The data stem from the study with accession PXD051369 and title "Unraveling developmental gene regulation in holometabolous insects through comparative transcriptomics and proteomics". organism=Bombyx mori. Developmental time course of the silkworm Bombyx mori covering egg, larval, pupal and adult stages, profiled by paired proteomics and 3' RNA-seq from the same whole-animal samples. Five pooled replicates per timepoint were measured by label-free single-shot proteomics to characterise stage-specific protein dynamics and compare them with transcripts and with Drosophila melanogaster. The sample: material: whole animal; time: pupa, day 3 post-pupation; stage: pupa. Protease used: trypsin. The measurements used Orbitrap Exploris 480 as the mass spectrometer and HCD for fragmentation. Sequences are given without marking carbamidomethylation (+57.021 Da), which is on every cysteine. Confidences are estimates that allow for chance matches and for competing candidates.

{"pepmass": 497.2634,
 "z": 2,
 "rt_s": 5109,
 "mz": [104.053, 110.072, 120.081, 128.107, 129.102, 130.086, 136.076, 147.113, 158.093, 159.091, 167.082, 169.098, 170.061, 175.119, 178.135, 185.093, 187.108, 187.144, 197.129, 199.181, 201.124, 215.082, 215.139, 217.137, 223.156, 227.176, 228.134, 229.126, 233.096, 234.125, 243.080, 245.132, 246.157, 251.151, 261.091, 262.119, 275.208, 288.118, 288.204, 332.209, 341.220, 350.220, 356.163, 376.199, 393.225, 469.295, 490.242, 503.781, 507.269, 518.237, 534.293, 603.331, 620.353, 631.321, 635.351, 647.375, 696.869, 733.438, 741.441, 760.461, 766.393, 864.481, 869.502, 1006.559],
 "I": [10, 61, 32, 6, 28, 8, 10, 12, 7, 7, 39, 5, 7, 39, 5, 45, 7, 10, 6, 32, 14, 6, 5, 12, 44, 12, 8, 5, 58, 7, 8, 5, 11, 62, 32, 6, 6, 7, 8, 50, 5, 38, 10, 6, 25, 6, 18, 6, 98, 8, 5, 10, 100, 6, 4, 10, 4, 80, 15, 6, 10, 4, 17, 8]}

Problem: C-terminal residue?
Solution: Arginine [R].

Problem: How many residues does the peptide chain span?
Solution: 8 amino acid residues.

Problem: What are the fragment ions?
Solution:
y1 +R: 175.12
y2 +A: 246.16
y3 +F: 393.23
y4 +N: 507.27
y5 +L: 620.35
y6 +L: 733.44
y7 +M: 864.48
b2 +EM: 261.09
y1-NH3: 158.09
y3-NH3: 376.20
y4-NH3: 490.24
y5-NH3: 603.33
b2-H2O: 243.08
b3-H2O: 356.16
a2: 233.10
LL-CO internal: 199.18
ML-CO internal: 217.14
LL internal: 227.18
LN internal: 228.13
NF-CO internal: 234.13
ML internal: 245.13
NF internal: 262.12
LLN internal: 341.22
immonium M: 104.05
immonium F: 120.08

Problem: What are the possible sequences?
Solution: EMLLNFAR - confident, 99%

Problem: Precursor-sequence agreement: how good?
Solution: The deviation from the calculated m/z of 497.2629 is +0.9 ppm.

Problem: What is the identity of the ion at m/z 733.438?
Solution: m/z 733.438 is due to y6, that is, the last 6 residues (LLNFAR), charge 1+.

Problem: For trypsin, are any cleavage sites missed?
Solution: No.